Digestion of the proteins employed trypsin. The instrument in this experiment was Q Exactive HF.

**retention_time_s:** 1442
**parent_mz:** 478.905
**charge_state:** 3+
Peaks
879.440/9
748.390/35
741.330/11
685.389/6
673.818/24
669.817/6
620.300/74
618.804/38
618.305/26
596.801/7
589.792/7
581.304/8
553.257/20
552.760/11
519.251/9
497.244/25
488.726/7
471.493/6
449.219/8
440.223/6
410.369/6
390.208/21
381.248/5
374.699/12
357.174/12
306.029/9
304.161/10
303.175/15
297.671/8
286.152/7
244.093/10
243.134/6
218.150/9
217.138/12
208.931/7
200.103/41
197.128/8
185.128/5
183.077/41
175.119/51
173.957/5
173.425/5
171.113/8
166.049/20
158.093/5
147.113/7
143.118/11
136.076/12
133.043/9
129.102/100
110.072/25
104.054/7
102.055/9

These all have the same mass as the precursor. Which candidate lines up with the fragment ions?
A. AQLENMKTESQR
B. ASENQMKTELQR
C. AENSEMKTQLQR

It's A: AQLENMKTESQR.

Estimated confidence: very high
Peak labels:
imm(E)	102.055
imm(M)	104.054
y1-NH3	158.093
y1	175.119
b2-NH3	183.077
b2	200.103
int(LE)	243.134
int(EN)	244.093
y2-NH3	286.152
y2	303.175
int(LEN)	357.174
y6^2	374.699
y3	390.208
y7^2	440.223
y8-NH3^2	488.726
y8^2	497.244
y4	519.251
y9-H2O^2	552.760
y9-NH3^2	553.257
y10^2	618.305
y10^2 13C	618.804
y5	620.300
y11-NH3^2	673.818
y6	748.390
y7	879.440